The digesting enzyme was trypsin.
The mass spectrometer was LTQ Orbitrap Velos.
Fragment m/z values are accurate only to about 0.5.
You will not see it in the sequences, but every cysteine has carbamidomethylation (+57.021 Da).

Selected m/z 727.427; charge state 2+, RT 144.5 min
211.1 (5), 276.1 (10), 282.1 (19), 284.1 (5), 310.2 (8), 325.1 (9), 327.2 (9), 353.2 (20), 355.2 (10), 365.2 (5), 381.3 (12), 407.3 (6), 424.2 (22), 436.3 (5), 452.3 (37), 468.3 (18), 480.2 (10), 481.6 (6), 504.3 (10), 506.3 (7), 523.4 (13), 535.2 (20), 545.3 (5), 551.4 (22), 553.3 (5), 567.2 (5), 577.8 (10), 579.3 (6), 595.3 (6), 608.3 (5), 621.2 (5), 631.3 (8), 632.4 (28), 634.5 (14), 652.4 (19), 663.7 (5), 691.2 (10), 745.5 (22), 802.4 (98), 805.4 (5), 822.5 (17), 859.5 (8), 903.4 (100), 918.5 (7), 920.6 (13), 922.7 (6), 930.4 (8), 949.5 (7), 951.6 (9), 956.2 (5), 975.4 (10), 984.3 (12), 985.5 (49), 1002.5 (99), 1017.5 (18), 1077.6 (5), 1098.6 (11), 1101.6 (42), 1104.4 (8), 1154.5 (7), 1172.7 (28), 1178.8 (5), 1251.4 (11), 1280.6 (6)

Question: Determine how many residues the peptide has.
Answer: A total of 14 residues.

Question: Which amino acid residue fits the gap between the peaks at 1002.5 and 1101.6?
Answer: The spacing comes out at 99.1. That corresponds to valine (V), residue mass 99.1.

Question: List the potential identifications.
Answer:
- APLAVVTGLQEVTR, 99%

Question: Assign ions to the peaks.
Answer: 903.4: y8; 1002.5: y9; 802.4: y7; 1101.6: y10; 452.3: b5; 1172.7: y11; 632.4: y5; 551.4: b6; 424.2: a5; 745.5: y6; 353.2: b4; 652.4: b7; 282.1: b3; 822.5: b9; 634.5: b7-H2O or y12-H2O++; 523.4: a6; 577.8: y11-H2O++; 276.1: y2; 504.3: y4; 805.4: b9-NH3; 1178.8: b12

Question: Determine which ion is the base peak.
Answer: The peak at m/z 903.4 belongs to y8, i.e. the last 8 residues (TGLQEVTR), charge 1+.

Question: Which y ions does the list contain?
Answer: y2, y4, y5, y6, y7, y8, y9, y10 and y11.

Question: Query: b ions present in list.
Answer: b3, b4, b5, b6, b7, b9 and b12.

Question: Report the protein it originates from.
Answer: 60S ribosomal protein L7a (LDBPK_070550, E9B949), residues 213 to 226; the same sequence is also encoded elsewhere (other genes: 1).